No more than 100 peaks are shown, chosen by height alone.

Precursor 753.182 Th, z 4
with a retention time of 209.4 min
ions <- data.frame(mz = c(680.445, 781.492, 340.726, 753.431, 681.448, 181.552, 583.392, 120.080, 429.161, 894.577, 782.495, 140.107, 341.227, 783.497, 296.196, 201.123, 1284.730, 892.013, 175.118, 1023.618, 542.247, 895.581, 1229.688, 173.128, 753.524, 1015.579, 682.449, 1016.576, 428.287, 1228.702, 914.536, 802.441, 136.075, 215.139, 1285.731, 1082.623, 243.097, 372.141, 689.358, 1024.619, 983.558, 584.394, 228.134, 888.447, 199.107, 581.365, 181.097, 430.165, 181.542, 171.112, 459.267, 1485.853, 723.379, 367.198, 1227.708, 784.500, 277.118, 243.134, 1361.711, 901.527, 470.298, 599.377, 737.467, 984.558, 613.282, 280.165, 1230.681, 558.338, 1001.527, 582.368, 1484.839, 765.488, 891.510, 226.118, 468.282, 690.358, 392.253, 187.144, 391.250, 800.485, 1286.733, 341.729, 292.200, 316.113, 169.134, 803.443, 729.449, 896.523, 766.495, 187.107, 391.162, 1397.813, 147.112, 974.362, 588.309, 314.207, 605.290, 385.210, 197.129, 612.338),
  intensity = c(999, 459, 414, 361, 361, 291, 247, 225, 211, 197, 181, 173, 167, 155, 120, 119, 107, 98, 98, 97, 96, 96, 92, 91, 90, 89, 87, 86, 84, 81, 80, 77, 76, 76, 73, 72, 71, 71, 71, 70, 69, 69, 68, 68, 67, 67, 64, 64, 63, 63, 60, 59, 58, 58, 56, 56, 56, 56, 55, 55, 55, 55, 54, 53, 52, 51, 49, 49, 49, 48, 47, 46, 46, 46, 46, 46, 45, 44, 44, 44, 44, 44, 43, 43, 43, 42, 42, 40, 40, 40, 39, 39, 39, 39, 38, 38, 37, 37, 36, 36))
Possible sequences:
1) VTLATLK(+56.03)MSVQPTVSLGGFEITPPVVLR: 90%
Modifications: propionylation on K7
Intensity explained: 68%
Backbone bonds with an ion: 16 of 27
Protein match: Nucleophosmin (NPM1, P06748)
Location: 74-101
Organism: Homo sapiens
Order not fixed by the main ion series: V1-T2, A4-L6, S9-Q11, P12-V14, G18-F19, P24-L27
Annotated peaks: 120.080 imm(F), 169.134 internal-PV-CO, 171.112 internal-LG, 173.128 a2+, 175.118 y1+, 181.097 internal-PT-H2O, 187.107 internal-SV, 187.144 internal-TL-CO, 197.129 internal-PV, 199.107 internal-PT, 201.123 b2+, 215.139 internal-TL, 226.118 internal-QP, 228.134 internal-VQ, 243.134 internal-EI, 277.118 internal-FE, 292.200 y5++, 296.196 b3-H2O+, 314.207 b3+, 340.726 y6++, 341.227 y6++ isotope, 341.729 y6++ 2nd isotope, 385.210 internal-PTVS, 391.162 internal-GGFE, 391.250 y7++, 392.253 b7++, 468.282 b5-H2O+, 470.298 internal-ATLK(+56.03), 581.365 b6-H2O+, 582.368 b6-H2O+ isotope, 583.392 y5+, 584.394 y5+ isotope, 599.377 b6+, 680.445 y6+, 681.448 y6+ isotope, 682.449 y6+ 2nd isotope, 765.488 b7-H2O+, 766.495 b7-H2O+ isotope, 781.492 y7+, 782.495 y7+ isotope, 783.497 y7+ 2nd isotope, 784.500 y7+ 3rd isotope, 891.510 y17++, 892.013 y17++ isotope, 894.577 y8+, 895.581 y8+ isotope, 896.523 b8-H2O+, 914.536 b8+, 983.558 b9-H2O+, 984.558 b9-H2O+ isotope, 1023.618 y9+, 1024.619 y9+ isotope, 1082.623 b10-H2O+, 1227.708 y11+, 1228.702 b11+, 1284.730 y12+, 1285.731 y12+ isotope, 1286.733 y12+ 2nd isotope, 1397.813 y13+, 1484.839 y14+, 1485.853 y14+ isotope

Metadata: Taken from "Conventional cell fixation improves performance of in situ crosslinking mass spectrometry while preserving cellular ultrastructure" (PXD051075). The study covers Escherichia coli and Homo sapiens. Experimental condition: strain: A549; material: cells; treatment: 4% formaldehyde fixation; dose: 1 mM labeling reagent; time: 30 min labeling; medium: Ham's F-12K with 10% FBS. Peptides were produced with trypsin as the protease. Spectra were acquired by HCD fragmentation; the instrument was Orbitrap Eclipse.